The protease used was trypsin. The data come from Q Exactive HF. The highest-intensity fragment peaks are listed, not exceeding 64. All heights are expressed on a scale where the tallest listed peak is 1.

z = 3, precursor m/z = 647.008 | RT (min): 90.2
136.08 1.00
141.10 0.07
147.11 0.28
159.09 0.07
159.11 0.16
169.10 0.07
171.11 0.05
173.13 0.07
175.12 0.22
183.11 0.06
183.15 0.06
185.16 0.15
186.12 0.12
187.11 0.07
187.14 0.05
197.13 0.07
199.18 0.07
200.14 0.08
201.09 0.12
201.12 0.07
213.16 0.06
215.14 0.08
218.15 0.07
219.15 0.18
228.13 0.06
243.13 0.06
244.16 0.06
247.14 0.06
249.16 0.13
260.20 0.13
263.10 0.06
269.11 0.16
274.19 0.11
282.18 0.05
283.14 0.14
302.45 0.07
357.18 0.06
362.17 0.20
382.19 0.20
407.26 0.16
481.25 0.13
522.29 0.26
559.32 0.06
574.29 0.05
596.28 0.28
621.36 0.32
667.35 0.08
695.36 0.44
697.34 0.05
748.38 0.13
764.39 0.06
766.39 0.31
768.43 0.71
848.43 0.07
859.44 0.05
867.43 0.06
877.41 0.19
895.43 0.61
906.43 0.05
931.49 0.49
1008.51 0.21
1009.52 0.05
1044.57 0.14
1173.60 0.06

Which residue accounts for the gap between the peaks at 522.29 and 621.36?
The separation is 99.07, consistent with valine (V) at residue mass 99.07.

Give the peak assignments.
y1 +K 147.11 | y2 +L 260.20 | y3 +F 407.26 | y4 +D 522.29 | y5 +V 621.36 | y6 +F 768.43 | y7 +Y 931.49 | y8 +L 1044.57 | b2 +MH 269.11 | b3 +L 382.19 | b4 +V 481.25 | b5 +D 596.28 | b6 +V 695.36 | b7 +A 766.39 | b8 +E 895.43 | b9 +L 1008.51 | b7-H2O 748.38 | b8-H2O 877.41 | a8 867.43 | internal VA 171.11 | internal LV-CO 185.16 | internal AE 201.09 | internal LV 213.16 | internal EL-CO 215.14 | internal FV-CO 219.15 | internal EL 243.13 | internal FV 247.14 | internal DF 263.10 | internal FVD 362.17 | imm. Y 136.08

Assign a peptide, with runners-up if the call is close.
MHLVDVAELYFVDFLK (prob. 0.99)

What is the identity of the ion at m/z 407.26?
m/z 407.26: y3, the last 3 residues (FLK), charge 1+.

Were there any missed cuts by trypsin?
Missed sites: 0.

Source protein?
Immunoglobulin-binding protein 1 (100123895, A0A7M7G8Z2), residues 110 to 125.